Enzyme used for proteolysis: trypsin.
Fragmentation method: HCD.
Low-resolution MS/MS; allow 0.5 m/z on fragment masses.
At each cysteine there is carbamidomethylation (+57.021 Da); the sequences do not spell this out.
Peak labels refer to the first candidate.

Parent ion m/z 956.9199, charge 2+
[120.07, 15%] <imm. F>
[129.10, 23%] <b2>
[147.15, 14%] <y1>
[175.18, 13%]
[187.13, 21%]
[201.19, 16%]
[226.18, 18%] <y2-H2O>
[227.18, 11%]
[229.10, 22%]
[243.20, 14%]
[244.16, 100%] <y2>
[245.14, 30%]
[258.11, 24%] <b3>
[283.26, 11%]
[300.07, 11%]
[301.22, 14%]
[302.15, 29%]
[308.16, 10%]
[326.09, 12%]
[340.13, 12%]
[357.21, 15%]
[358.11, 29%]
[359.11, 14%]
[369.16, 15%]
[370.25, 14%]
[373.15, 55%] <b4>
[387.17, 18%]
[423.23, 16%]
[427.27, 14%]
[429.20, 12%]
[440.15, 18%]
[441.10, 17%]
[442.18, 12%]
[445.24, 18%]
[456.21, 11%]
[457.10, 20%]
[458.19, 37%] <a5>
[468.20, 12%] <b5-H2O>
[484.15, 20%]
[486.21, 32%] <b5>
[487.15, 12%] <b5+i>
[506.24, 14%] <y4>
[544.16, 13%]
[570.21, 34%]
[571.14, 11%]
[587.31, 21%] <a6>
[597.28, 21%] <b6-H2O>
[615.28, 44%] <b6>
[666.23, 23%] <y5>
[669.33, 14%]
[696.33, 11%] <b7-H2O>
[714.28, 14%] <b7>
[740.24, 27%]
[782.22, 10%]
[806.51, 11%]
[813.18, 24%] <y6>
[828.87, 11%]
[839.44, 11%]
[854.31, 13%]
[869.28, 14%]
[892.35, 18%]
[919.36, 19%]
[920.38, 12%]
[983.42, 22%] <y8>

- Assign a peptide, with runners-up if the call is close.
  #1 AGEDLEVSEGLM[Oxidation]CFDPK 99%

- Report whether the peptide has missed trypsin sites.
  No site was missed.